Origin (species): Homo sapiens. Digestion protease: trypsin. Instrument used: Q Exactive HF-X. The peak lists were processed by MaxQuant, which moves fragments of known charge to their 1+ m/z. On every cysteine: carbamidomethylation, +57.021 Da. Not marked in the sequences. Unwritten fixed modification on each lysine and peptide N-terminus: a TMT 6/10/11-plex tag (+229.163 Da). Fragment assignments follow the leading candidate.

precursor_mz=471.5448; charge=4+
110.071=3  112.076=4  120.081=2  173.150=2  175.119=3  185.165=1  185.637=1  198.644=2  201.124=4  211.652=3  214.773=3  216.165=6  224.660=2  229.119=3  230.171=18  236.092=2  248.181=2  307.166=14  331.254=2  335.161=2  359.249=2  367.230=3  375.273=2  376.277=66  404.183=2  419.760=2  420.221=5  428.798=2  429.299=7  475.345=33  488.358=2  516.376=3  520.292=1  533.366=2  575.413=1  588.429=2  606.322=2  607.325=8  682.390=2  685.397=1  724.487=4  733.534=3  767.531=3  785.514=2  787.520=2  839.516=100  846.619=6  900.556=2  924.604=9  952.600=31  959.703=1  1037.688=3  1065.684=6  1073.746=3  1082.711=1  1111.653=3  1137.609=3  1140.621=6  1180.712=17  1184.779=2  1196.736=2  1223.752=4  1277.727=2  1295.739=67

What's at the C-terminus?
It is lysine (K).

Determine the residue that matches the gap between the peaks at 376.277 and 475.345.
Taking the difference yields 99.068, in agreement with valine (V), residue mass 99.068.

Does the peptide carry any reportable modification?
No, there is none to report.

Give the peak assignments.
376.28 [y1 +K]; 475.35 [y2 +V]; 588.43 [y3 +L]; 367.23 [b1 +H]; 724.49 [b2 +K]; 839.52 [b3 +D]; 952.60 [b4 +I]; 1065.68 [b5 +I]; 1180.71 [b6 +D]; 1295.74 [b7 +D]; 359.25 [y1-NH3]; 1277.73 [b7-H2O]; 924.60 [a4]; 1037.69 [a5]; 201.12 [int DI-CO]; 229.12 [int DI]; 110.07 [imm H]; 230.17 [intact tag]

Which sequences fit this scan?
1. HKDIIDDLVK: secure

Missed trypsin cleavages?
The count is 1, after K2.

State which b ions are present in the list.
b1, b2, b3, b4, b5, b6 and b7.

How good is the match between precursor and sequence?
Expected m/z 471.5447; deviation +0.2 ppm.